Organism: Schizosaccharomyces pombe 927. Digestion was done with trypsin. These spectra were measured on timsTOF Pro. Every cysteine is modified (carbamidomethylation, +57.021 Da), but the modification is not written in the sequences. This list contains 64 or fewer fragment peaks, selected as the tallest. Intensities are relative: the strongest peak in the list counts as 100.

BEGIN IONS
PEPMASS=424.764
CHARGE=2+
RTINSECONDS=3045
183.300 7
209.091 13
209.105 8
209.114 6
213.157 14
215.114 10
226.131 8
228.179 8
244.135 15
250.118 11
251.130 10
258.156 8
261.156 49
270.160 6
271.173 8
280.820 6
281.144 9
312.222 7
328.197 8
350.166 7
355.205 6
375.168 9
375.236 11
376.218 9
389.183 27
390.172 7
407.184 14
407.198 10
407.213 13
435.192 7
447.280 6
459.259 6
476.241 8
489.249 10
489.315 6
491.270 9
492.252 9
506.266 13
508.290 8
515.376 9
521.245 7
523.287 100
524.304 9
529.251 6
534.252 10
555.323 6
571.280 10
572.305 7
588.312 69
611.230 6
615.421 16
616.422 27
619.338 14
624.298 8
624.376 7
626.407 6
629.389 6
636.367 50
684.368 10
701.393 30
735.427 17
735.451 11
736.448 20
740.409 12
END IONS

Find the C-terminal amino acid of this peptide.
Lysine, K.

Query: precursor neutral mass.
By the relation M = (m/z − 1.00728) × 2, M is 847.513 Da.

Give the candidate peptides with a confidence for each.
IVLVYNK (90%)

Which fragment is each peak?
{"213.16": "b2", "261.16": "y2", "407.20": "y3-NH3", "506.27": "y4-NH3", "523.29": "y4", "619.34": "y5-NH3", "636.37": "y5", "735.45": "y6"}

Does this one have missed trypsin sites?
It has none.